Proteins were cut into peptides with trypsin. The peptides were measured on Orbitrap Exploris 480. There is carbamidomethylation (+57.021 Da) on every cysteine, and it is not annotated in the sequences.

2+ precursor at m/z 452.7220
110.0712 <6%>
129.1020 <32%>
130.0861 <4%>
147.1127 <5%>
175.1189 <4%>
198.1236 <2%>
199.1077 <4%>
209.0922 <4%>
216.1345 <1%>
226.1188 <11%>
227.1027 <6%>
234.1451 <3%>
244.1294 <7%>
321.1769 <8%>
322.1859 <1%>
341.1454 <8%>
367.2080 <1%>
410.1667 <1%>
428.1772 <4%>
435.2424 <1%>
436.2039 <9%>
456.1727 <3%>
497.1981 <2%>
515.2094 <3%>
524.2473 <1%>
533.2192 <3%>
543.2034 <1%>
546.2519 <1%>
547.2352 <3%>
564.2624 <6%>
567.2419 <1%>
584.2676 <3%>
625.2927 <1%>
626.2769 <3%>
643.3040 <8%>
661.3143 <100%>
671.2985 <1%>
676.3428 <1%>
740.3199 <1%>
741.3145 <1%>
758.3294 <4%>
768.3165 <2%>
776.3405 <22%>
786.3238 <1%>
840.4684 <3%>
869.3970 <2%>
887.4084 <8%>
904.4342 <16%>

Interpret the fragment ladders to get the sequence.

The precursor ion at m/z 452.7220 carries charge 2+, so its neutral mass is 903.429 Da.

From the C-terminus, the y series, with water plus one proton (19.018) as its origin:
y1 147.1127: +128.0949 = K
y2 234.1451: +87.0324 = S
y3 321.1769: +87.0318 = S
y4 436.2039: +115.0270 = D
y5 564.2624: +128.0585 = Q
y6 661.3143: +97.0519 = P
y7 776.3405: +115.0262 = D
From the last y ion up to MH+: 128.10 = K

Reading the b ions from the N-terminus, with a proton (1.007) as the start:
b2 244.1294: +243.1221 = a gap that could be D + K, or R + S
b 584.2676: +340.1382 = residues not identified by this step
b 671.2985: +87.0309 = S
b 758.3294: +87.0309 = S
Spacing between the final b ion and MH+ minus water: 128.10 = K

Calculated mass 903.430 Da; matched peptide KDPQDSSK.

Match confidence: high
Fragment annotation: y1 = 147.1127, y2 = 234.1451, y3 = 321.1769, y4 = 436.2039, y5 = 564.2624, y6 = 661.3143, y7 = 776.3405, b2 = 244.1294, b5 = 584.2676, b6 = 671.2985, b7 = 758.3294, y1-H2O = 129.1020, y1-NH3 = 130.0861, y5-H2O = 546.2519, y5-NH3 = 547.2352, y6-H2O = 643.3040, b2-H2O = 226.1188, b2-NH3 = 227.1027, b5-NH3 = 567.2419, b7-H2O = 740.3199, a2 = 216.1345, p = 904.4342, int DPQ = 341.1454, int PQDS = 428.1772, int DPQD = 456.1727, int PQDSS = 515.2094